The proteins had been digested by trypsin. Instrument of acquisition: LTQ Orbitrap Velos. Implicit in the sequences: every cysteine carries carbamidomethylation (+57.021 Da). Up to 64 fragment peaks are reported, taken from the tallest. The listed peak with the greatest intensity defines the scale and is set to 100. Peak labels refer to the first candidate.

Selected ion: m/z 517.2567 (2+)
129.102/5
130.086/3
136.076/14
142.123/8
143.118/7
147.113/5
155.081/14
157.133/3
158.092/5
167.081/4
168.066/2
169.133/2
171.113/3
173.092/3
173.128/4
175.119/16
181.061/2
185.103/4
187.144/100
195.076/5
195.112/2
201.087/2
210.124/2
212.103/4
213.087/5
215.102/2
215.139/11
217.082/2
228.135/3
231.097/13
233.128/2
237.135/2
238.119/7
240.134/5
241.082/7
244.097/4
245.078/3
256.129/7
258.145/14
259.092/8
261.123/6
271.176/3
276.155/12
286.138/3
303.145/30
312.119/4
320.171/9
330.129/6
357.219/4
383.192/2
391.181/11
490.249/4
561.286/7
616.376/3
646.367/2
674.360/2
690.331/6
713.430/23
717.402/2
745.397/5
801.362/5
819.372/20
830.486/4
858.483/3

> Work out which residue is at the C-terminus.
Lysine, written K.

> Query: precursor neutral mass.
The m/z less the proton mass (1.00728), all multiplied by 2, is 1032.499 Da.

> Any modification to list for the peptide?
The answer is no.

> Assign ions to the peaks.
m/z 147.113: y(1) +K
m/z 276.155: y(2) +E
m/z 391.181: y(3) +D
m/z 490.249: y(4) +V
m/z 561.286: y(5) +A
m/z 690.331: y(6) +E
m/z 819.372: y(7) +E
m/z 215.139: b(2) +TI
m/z 129.102: y(1)-H2O
m/z 130.086: y(1)-NH3
m/z 258.145: y(2)-H2O
m/z 801.362: y(7)-H2O
m/z 187.144: a(2)
m/z 143.118: int(AV-CO)
m/z 171.113: int(AV)
m/z 173.092: int(EA-CO)
m/z 201.087: int(EA)
m/z 215.102: int(VD)
m/z 217.082: int(DE-CO)
m/z 231.097: int(EE-CO)
m/z 241.082: int(EE-H2O)
m/z 245.078: int(DE)
m/z 259.092: int(EE)
m/z 286.138: int(AVD)
m/z 312.119: int(EEA-H2O)
m/z 330.129: int(EEA)

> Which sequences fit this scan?
TIEEAVDEK - very high

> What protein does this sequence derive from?
Endoplasmic reticulum chaperone BIP (MGAL_10B043700, A0A8B6DZ82), residues 643 to 651.

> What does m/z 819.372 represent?
Ion: y(7). m/z: 819.372. Corresponds to the last 7 residues (EEAVDEK), charge 1+.